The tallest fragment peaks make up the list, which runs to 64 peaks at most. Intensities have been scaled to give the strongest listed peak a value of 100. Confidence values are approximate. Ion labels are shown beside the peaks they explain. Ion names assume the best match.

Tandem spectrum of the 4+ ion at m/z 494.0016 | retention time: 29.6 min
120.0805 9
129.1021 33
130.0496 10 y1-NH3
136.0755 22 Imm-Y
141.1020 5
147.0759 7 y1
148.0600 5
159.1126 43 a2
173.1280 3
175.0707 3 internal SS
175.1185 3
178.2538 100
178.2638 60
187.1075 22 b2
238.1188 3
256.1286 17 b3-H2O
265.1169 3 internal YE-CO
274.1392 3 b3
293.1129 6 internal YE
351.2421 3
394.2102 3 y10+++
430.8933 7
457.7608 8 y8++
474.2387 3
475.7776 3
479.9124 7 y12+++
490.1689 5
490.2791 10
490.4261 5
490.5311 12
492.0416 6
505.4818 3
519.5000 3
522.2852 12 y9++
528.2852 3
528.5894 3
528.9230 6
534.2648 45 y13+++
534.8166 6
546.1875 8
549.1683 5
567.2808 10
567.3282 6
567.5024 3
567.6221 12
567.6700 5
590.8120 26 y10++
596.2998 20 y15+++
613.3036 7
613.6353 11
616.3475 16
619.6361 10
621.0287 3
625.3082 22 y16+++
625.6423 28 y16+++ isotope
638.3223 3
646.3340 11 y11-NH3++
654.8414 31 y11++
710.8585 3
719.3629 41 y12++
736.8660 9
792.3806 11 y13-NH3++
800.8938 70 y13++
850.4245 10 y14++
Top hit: VSSVYEQHESTPLRGRQ (confidence 0.99)
Modifications: none
Chemical formula: C83H133N27O29
Theoretical neutral mass: 1971.9763 Da
Intensity explained: 54%
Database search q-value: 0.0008
Precursor neutral mass: 1971.977 Da
Order not shown by the fragments: S10-R16

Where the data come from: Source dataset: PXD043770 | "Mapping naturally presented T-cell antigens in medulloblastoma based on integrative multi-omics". Derived from Homo sapiens. Sample details: material: brain tumor tissue; clinical group: medulloblastoma; extract: HLA class II immunoprecipitation (Tü39 and L243). Digestion: none; peptides measured without protease treatment. Instrument used: Orbitrap Fusion Lumos. Fragmentation used: HCD.